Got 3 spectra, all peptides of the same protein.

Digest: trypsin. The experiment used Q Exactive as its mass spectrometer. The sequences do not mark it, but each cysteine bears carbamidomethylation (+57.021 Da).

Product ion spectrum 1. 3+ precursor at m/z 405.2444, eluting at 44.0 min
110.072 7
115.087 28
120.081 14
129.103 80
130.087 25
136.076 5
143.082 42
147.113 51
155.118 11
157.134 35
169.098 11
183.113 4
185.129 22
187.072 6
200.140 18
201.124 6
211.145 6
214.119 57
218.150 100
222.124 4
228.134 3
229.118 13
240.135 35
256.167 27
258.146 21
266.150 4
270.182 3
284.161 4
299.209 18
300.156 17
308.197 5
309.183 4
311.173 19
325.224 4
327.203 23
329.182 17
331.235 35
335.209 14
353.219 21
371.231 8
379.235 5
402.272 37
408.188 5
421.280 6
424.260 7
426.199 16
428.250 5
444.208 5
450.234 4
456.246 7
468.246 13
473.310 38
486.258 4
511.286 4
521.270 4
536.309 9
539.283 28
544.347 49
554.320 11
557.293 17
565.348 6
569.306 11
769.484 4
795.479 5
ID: EKIDALAAAIAK
Certainty: confident
Labelled peaks: y2 218.150; y1-H2O 129.103; internal AAA 214.119; y1 147.113; y6 544.347; internal AA 143.082; y5 473.310; y4 402.272; y3 331.235; b2-H2O 240.135; internal AL-CO 157.134; b5-H2O 539.283; internal AA-CO 115.087; internal ALA 256.167; y1-NH3 130.087; internal ALAA 327.203; internal AL 185.129; b2 258.146; b3-H2O 353.219; y2-H2O 200.140; b5 557.293; internal IDA 300.156; b4-H2O 468.246; internal ID 229.118; b3 371.231; internal DA 187.072; y2-NH3 201.124; internal KIDA 428.250; b4 486.258

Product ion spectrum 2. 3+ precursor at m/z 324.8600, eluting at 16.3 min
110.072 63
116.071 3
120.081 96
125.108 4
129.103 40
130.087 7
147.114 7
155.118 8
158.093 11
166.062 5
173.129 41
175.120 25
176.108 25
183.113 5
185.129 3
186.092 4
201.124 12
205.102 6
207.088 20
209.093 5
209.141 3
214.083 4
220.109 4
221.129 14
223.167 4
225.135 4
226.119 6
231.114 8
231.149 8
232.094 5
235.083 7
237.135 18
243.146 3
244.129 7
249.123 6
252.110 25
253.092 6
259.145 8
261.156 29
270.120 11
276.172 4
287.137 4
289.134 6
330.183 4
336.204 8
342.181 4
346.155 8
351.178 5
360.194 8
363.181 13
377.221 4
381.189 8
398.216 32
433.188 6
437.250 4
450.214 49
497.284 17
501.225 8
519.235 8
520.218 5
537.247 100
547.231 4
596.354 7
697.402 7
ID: KFTVVHNK
Certainty: confident
Labelled peaks: immonium F 120.081; immonium H 110.072; y1-H2O 129.103; y3 398.216; y2 261.156; y4 497.284; b3-NH3 360.194; y3-NH3 381.189; b2-NH3 259.145; internal VVH 336.204; y1 147.114; y2-NH3 244.129; y5 596.354; y6 697.402; y1-NH3 130.087; internal VHN 351.178; internal TVVH 437.250; b2 276.172; b3 377.221; y2-H2O 243.146

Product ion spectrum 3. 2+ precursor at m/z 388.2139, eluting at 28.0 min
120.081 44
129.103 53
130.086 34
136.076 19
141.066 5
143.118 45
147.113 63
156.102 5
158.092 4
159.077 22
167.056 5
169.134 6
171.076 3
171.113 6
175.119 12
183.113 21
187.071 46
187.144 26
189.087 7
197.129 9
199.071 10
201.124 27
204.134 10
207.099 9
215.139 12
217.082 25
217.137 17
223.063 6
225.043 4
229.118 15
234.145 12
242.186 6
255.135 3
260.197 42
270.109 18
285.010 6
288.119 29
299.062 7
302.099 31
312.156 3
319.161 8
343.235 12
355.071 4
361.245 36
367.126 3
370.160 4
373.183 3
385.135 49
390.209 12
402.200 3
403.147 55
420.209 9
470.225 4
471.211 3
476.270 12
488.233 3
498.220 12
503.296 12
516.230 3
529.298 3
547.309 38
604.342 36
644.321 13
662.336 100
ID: IDADTLK
Certainty: confident
Labelled peaks: y6 662.336; y1 147.113; internal DADT 403.147; y1-H2O 129.103; y2 260.197; y5 547.309; y3 361.245; y1-NH3 130.086; internal DAD 302.099; internal ADT 288.119; a2 201.124; internal ADT-H2O 270.109; b2 229.118; y6-H2O 644.321; y4 476.270; y3-H2O 343.235; b5-H2O 498.220; y2-H2O 242.186; b5 516.230; y5-H2O 529.298; a5 488.233

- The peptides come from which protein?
  Nitroreductase family protein (FUT82_07245, A0A0B7GP72, Treponema phagedenis).

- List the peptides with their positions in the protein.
  IDADTLK (22-28), KFTVVHNK (47-54), EKIDALAAAIAK (55-66).

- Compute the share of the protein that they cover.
  That is 27 of 171 residues, so 16%.